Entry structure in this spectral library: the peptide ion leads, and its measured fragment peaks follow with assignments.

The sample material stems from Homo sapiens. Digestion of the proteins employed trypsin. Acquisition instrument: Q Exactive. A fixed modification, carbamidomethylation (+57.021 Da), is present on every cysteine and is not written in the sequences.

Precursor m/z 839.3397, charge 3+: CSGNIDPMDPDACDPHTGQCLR
(157.06 1)
(171.08 2)
(175.12 4) <y1>
(198.42 1)
(213.09 2) <internal DP>
(220.08 3) <a2>
(235.12 2) <internal PH>
(248.07 7) <b2>
(251.07 1)
(259.10 2) <internal SGN>
(281.95 1)
(285.16 1)
(287.08 2) <b3-H2O>
(288.20 1) <y2>
(305.09 3) <b3>
(344.13 11) <internal DPM>
(347.10 2) <internal DAC>
(372.18 1)
(391.14 2) <a4>
(402.11 6) <b4-NH3>
(406.16 1)
(419.13 18) <b4>
(444.15 1) <internal PDAC>
(459.15 5) <internal DPMD>
(487.20 3)
(504.23 2)
(506.23 2)
(514.20 1) <b5-H2O>
(515.19 4) <b5-NH3>
(532.22 13) <b5>
(559.18 14) <internal PDACD>
(577.29 2)
(630.22 6) <b6-NH3>
(633.31 11) <y5>
(647.24 6) <b6>
(657.78 2) <y11++>
(734.36 13) <y6>
(739.36 4)
(743.01 2)
(754.82 2) <y13-H2O++>
(765.81 2)
(793.85 2)
(822.37 2)
(830.38 2)
(835.05 2)
(871.42 3) <y7>
(902.30 12)
(903.29 4)
(936.88 9)
(968.47 100) <y8>
(985.37 1)
(1083.51 3) <y9>
(1314.56 5) <y11>
(1526.65 95) <y13>
(1641.68 12) <y14>
(1681.80 16)
(1869.77 67) <y16>
(1984.79 17) <y17>
Est. probability: 99%

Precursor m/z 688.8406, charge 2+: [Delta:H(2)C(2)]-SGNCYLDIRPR
(147.11 1)
(171.08 3) <b2>
(175.12 4) <y1>
(201.12 1)
(215.14 1)
(246.16 2)
(272.17 4) <y2>
(273.12 3)
(285.12 2) <b3>
(302.14 3)
(354.14 2)
(411.24 1) <y3-NH3>
(445.15 3) <b4>
(517.21 3)
(524.33 3) <y4-NH3>
(536.32 2)
(541.36 22) <y4>
(544.27 2)
(634.27 4)
(635.39 6)
(639.36 2) <y5-NH3>
(660.26 3)
(690.84 1)
(862.39 2)
(864.35 4)
(886.50 1)
(962.47 1)
(963.42 2)
(982.41 2)
(1020.58 2)
(1075.52 2)
(1105.50 2) <b9>
(1184.57 5)
(1263.63 2) <y10>
(1313.67 2)
(1346.66 21)
(1359.66 4)
(1376.67 100) <prec>
Est. probability: 85%

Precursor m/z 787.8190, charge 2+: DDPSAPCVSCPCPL
(143.08 4)
(147.11 3)
(167.08 12)
(171.08 6)
(171.11 3)
(175.12 15)
(183.11 4)
(185.09 8)
(199.18 38)
(201.12 7)
(213.09 3)
(227.17 15)
(229.15 65) <y2>
(230.09 14)
(231.06 4) <b2>
(238.12 21)
(242.15 5)
(244.09 6)
(244.16 3)
(258.09 50)
(284.12 5)
(284.20 7)
(328.11 3) <b3>
(333.18 3)
(357.16 13) <internal PCV>
(389.18 4) <y3>
(397.13 18) <b4-H2O>
(418.12 7) <internal CPC>
(462.23 7)
(468.18 25) <b5-H2O>
(475.18 8)
(486.24 30) <y4>
(505.15 4) <internal SCPC>
(513.22 4)
(538.27 3)
(586.21 3)
(587.21 6)
(591.27 4)
(604.22 4) <internal PCVSC>
(622.32 3)
(653.30 4)
(692.41 6)
(704.36 9)
(727.02 5)
(736.33 3)
(739.39 5)
(739.87 6)
(760.36 3)
(806.39 3)
(819.38 38)
(822.40 3)
(842.33 5) <b8>
(918.45 21)
(933.46 5)
(941.44 6)
(1005.48 30)
(1015.85 4)
(1089.45 56) <y9>
(1104.50 8)
(1106.52 39)
(1109.54 4)
(1149.56 4)
(1221.56 36)
(1349.61 100)
Est. probability: 99%